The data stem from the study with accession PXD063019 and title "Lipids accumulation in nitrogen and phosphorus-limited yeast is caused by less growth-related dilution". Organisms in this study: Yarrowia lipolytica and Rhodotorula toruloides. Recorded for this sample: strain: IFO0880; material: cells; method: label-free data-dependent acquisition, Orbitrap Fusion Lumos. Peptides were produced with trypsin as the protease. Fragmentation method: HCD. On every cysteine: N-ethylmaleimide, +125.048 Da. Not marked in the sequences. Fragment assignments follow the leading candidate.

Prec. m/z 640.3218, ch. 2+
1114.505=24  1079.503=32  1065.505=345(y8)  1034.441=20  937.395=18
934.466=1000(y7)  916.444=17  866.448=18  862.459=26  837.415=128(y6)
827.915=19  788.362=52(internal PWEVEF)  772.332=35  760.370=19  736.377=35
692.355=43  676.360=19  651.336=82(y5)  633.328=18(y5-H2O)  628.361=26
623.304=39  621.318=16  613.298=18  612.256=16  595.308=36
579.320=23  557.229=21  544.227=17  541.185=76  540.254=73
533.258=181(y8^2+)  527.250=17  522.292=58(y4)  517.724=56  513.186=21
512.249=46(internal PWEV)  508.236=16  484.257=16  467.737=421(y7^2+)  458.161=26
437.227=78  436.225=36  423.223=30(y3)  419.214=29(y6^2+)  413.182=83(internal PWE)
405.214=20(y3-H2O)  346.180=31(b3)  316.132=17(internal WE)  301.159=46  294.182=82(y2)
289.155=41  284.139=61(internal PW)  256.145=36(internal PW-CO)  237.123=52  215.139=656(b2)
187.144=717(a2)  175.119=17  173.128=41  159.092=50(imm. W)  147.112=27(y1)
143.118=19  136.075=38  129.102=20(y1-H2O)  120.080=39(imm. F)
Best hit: TLMPWEVEFK - almost certain
Formula: C61H90N12O16S | Calculated mass: 1278.6318 Da | Explained intensity: 78% | Cleavages seen: 8 of 9 | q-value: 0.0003 | Precursor neutral mass: 1278.629 Da | Order not shown by the fragments: T1-L2